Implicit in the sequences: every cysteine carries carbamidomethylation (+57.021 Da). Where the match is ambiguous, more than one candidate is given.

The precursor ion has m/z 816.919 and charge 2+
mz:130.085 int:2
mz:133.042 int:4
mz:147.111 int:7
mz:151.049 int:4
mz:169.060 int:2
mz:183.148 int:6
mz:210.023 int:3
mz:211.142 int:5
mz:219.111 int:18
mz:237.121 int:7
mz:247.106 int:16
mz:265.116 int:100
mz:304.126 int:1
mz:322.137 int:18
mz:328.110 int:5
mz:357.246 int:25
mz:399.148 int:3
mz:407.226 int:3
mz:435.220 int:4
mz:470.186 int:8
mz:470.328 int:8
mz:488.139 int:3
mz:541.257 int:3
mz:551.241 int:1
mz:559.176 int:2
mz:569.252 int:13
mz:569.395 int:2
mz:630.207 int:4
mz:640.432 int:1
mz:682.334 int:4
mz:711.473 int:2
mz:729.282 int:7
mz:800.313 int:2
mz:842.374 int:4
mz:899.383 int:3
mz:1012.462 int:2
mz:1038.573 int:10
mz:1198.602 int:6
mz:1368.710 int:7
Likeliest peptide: ELGICPDDAAVIPIK, carrying a sodium ion in place of a proton (+21.982 Da) at an undetermined site - strong, 90%
Protein's organism: Homo sapiens | Measured neutral mass: 1631.823 Da
Labelled peaks: 130.085 y1-NH3 | 133.042 C(cam) immonium | 147.111 y1 | 183.148 internal IP-CO | 211.142 internal IP | 237.121 a2 | 247.106 b2-H2O | 265.116 b2 | 304.126 b3-H2O | 322.137 b3 | 328.110 internal PDD | 357.246 y3 | 399.148 internal PDDA | 435.220 b4 | 470.186 internal PDDAA | 470.328 y4 | 488.139 internal CPDD | 569.252 internal PDDAAV | 569.395 y5 | 640.432 y6 | 711.473 y7 | 1038.573 y10 | 1198.602 y11 | 1368.710 y13

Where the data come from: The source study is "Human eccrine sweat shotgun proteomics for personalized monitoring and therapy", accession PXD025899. Source organism: Homo sapiens. Conditions of this sample: run type: pooled QC. Proteins were subjected to digestion with trypsin. How were the spectra acquired? On Q Exactive Plus, using HCD.